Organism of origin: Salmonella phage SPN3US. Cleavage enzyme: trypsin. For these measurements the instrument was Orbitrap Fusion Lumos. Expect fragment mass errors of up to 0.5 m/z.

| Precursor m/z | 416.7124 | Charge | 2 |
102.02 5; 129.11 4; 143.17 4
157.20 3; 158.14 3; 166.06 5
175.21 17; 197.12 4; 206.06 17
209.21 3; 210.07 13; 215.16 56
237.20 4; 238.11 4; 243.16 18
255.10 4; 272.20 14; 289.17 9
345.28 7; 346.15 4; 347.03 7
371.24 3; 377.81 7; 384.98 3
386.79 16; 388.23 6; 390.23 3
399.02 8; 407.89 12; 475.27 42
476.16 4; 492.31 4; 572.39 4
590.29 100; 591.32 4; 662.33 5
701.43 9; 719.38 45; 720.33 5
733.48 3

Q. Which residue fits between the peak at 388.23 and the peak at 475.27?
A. Subtraction gives 87.04, which matches the residue mass of serine (S) (87.03).

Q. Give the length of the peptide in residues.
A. The peptide has 7 residues.

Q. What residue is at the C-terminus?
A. R = arginine.

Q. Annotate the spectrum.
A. 157.20 y1-H2O; 175.21 y1; 215.16 a2; 243.16 b2; 272.20 y2-NH3; 289.17 y2; 371.24 y3-NH3; 388.23 y3; 407.89 precursor-H2O²⁺; 475.27 y4; 476.16 y4 isotope; 572.39 y5-H2O; 590.29 y5; 591.32 y5 isotope; 719.38 y6; 720.33 y6 isotope

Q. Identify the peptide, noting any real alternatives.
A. LEDSVNR, 99%

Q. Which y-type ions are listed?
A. y1, y2, y3, y4, y5 and y6.

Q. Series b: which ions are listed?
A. b2.